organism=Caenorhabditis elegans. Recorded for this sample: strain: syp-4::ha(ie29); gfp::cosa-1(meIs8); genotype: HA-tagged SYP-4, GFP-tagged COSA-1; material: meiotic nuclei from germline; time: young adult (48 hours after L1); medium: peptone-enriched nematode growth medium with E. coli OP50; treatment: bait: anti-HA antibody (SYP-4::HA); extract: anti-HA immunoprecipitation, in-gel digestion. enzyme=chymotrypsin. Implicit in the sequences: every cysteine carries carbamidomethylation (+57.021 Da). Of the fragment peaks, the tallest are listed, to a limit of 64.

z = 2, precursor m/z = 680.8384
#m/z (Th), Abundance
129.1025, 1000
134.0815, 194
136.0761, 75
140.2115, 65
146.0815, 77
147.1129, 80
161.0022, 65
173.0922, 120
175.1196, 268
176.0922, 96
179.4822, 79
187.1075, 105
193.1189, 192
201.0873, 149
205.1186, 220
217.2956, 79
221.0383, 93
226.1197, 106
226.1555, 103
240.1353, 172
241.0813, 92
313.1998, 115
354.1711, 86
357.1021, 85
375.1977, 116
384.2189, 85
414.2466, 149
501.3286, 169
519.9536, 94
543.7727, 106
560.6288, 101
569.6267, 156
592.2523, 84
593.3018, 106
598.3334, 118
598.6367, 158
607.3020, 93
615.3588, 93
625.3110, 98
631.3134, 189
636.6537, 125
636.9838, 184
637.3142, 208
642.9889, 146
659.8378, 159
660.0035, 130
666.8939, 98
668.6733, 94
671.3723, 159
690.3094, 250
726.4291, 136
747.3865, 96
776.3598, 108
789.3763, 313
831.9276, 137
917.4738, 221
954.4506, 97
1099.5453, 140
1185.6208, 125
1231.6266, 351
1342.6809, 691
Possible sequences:
#1 EGEKKVAEDAER - confident
Modified residues: none | Calculated monoisotopic mass: 1359.6630 Da | Error: -0.6 ppm | Backbone bonds with an ion: 6 of 11 | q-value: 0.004 | Measured neutral mass: 1359.662 Da | Cleavage: one end was not made by the enzyme | Residues whose order the peaks leave open: G2-K4, A7-D9, A10-E11
Ions assigned: 175.1196 -> y1; 375.1977 -> y3; 671.3723 -> b6; 690.3094 -> y6; 789.3763 -> y7; 917.4738 -> y8; 1231.6266 -> y11